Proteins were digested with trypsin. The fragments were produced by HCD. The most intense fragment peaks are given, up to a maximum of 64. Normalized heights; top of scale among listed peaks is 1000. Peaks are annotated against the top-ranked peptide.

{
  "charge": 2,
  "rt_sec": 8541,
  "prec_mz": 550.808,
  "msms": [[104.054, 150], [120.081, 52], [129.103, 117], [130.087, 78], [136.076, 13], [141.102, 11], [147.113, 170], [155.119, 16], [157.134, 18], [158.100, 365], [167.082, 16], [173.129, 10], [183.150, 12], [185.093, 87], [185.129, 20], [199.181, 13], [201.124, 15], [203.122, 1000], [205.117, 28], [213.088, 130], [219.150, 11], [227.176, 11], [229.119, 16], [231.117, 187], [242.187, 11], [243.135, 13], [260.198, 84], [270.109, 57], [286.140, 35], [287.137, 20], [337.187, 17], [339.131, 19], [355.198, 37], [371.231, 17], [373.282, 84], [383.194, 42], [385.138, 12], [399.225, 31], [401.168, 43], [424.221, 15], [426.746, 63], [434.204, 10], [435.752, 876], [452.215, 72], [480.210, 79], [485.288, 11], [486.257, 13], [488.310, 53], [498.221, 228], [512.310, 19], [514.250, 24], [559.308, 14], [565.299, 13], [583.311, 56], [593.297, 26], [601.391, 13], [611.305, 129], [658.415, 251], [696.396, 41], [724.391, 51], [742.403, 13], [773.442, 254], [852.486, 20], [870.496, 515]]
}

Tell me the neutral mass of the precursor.
Taking the proton mass 1.00728 off the m/z and then multiplying by 2 gives 1099.601 Da.

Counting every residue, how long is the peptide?
It has 10 residues.

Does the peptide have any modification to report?
Yes. Modification list: deamidation on N4.

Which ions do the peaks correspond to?
147.113: y1; 260.198: y2; 373.282: y3; 488.310: y4; 601.391: y5; 658.415: y6; 773.442: y7; 870.496: y8; 435.752: y8(2+); 485.288: y9(2+); 231.117: b2; 129.103: y1-18; 130.087: y1-17; 242.187: y2-18; 852.486: y8-18; 426.746: y8-18(2+); 203.122: a2; 185.093: int(PN(+0.98)-28); 199.181: int(IL-28); 201.124: int(LD-28); 213.088: int(PN(+0.98)); 227.176: int(IL); 229.119: int(LD); 270.109: int(PN(+0.98)G); 286.140: int(N(+0.98)GL); 383.194: int(PN(+0.98)GL); 399.225: int(GLDI); 401.168: int(N(+0.98)GLD); 498.221: int(PN(+0.98)GLD); 611.305: int(PN(+0.98)GLDI); 104.054: imm. M

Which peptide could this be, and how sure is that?
MVPN(+0.98)GLDILK
Confidence in the match: firm

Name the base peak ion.
Assignment for m/z 203.122: a2, i.e. the first 2 residues (MV), charge 1+, minus CO.

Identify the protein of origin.
Glycogen debranching enzyme (AGL, P35573), residues 1167 to 1176.

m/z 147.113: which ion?
m/z 147.113, ion y1, the last residue (K), charge 1+.

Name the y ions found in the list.
y1, y2, y3, y4, y5, y6, y7, y8 and y9.